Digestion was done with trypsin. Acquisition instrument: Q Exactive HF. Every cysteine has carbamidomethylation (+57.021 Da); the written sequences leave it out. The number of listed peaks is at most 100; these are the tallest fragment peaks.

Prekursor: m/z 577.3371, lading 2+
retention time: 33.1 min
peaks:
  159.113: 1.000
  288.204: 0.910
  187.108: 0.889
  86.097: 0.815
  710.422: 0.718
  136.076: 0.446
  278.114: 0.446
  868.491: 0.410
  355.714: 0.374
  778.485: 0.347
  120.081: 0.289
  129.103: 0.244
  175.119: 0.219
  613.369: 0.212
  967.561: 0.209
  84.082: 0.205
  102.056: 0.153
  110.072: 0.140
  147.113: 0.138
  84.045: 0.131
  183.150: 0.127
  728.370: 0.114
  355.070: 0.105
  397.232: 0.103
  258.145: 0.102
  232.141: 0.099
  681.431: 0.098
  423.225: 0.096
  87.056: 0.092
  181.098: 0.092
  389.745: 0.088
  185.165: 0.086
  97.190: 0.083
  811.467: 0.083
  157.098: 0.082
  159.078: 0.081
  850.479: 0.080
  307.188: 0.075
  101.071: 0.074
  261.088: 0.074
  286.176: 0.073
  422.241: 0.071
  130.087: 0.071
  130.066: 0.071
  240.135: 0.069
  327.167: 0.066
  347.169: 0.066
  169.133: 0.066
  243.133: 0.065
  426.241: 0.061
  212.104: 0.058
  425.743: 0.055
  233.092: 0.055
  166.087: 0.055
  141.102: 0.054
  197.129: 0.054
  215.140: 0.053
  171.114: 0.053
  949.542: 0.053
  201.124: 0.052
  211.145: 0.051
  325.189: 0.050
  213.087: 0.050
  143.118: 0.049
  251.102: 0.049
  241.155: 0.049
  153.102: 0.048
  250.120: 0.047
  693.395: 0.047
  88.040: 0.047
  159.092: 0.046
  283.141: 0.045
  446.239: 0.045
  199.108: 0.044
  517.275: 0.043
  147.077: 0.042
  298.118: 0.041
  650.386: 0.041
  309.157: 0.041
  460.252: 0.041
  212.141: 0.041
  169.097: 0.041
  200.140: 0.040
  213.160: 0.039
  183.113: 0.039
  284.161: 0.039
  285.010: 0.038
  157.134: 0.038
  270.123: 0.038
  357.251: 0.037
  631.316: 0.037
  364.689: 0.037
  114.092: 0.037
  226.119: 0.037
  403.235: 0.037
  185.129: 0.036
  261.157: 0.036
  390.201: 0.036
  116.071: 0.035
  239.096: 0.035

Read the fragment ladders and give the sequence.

The precursor has m/z 577.3371 and charge 2+, which gives a neutral mass of 1152.660 Da.

y ladder as read from the C-terminus, with water plus a proton (19.018) as the base:
y1 175.119: +156.101 = R
y2 288.204: +113.085 = L/I
y3 403.235: +115.031 = D
y5 613.369: +210.134 = a gap that fits L/I + P (order open)
y6 710.422: +97.053 = P
y7 811.467: +101.045 = T
y8 868.491: +57.024 = G
y9 967.561: +99.070 = V
From the final y ion to the full peptide (MH+): 186.11 = a gap that fits S + V (order open)

The b series is read from the N-terminus and starts from a proton (1.007):
b2 187.108: +186.101 = a gap that fits S + V (order open)
b3 286.176: +99.068 = V

Reading, N- to C-terminus: <gap 186.101>VGTP<gap 210.134>DLR (unresolved stretches are given as masses). I and L are not distinguished.

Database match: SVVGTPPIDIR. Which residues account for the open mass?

Gap 186.101 -> SV (186.100)
Gap 210.134 -> PI (210.137)
Its calculated mass is 1152.650 Da, and the precursor gives 1152.660.

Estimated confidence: 99%
Peak identities:
86.10  Imm-L/I
88.04  Imm-D
129.10  internal-VG-CO
157.10  internal-VG
159.08  internal-GT
159.11  a2
169.10  b2-H2O
171.11  internal-TP-CO
175.12  y1
181.10  internal-TP-H2O
183.15  internal-PI-CO
187.11  b2
199.11  internal-TP
211.15  internal-PI
240.14  internal-VGT-H2O
258.15  internal-VGT
286.18  b3
288.20  y2
307.19  y5++
325.19  b4-H2O
355.71  y6++
397.23  y7-H2O++
403.24  y3
423.23  internal-PPID
425.74  y8-H2O++
613.37  y5
693.40  y6-NH3
710.42  y6
811.47  y7
850.48  y8-H2O
868.49  y8
949.54  y9-H2O
967.56  y9